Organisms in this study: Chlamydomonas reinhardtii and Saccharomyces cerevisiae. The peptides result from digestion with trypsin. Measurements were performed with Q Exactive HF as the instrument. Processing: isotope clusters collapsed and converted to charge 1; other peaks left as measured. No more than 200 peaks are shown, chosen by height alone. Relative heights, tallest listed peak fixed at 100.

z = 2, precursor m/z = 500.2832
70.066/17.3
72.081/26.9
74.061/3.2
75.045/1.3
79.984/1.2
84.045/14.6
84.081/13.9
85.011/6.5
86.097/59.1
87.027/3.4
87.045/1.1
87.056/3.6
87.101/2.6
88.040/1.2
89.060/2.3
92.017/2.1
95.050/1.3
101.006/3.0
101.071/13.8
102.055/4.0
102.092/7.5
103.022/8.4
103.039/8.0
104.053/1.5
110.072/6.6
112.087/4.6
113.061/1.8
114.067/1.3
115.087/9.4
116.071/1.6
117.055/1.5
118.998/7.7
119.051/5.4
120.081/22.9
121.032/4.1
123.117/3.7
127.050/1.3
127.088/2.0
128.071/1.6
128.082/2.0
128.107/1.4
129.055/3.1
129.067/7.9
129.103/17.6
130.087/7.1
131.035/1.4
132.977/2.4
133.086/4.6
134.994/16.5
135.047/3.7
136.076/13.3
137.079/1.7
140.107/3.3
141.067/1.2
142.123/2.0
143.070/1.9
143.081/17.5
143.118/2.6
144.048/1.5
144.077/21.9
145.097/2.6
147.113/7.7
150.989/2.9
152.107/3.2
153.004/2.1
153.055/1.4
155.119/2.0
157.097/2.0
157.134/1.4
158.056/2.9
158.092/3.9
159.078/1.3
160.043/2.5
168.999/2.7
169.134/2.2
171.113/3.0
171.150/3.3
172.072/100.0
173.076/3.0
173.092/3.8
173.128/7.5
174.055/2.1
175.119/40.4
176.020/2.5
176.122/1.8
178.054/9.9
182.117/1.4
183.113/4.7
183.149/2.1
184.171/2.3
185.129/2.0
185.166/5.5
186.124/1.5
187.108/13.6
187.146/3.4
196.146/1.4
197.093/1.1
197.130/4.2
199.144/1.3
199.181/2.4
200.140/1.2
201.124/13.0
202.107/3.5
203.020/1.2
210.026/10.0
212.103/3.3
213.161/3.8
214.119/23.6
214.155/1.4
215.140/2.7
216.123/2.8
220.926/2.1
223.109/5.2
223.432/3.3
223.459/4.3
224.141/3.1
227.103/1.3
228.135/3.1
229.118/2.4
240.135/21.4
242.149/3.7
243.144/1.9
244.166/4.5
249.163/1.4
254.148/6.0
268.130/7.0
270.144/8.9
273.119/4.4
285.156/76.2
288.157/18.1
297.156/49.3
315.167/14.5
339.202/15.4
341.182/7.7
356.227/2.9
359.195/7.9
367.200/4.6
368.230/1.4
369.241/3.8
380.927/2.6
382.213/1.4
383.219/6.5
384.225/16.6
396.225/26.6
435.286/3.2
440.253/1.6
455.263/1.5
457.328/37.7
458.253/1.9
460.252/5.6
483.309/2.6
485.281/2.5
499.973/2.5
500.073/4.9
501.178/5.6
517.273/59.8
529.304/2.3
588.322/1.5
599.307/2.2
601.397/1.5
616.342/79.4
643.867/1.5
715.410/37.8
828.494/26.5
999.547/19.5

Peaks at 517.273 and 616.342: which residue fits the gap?
That is a gap of 99.069, so it matches valine (V) (residue mass 99.068).

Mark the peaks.
* 175.119 = y_1
* 460.252 = y_4
* 517.273 = y_5
* 616.342 = y_6
* 715.410 = y_7
* 828.494 = y_8
* 172.072 = b_1
* 285.156 = b_2
* 384.225 = b_3
* 158.092 = y_1-NH3
* 273.119 = y_2-NH3
* 268.130 = b_2-NH3
* 367.200 = b_3-NH3
* 144.077 = a_1
* 356.227 = a_3
* 129.103 = int VG-CO
* 143.118 = int GL-CO
* 157.097 = int VG
* 171.113 = int GL
* 171.150 = int VV-CO
* 185.166 = int LV-CO
* 199.144 = int VV
* 201.124 = int LD-CO
* 213.161 = int LV
* 214.119 = int VGG
* 228.135 = int GGL
* 229.118 = int LD
* 72.081 = imm V
* 84.045 = imm Q-NH3
* 86.097 = imm L/I
* 88.040 = imm D
* 101.071 = imm Q
* 112.087 = imm R-NH3
* 173.076 = b_1+i
* 176.122 = y_1+i

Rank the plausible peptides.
{"[Carbamyl]-QLVVGGLDR": "high, 90%"}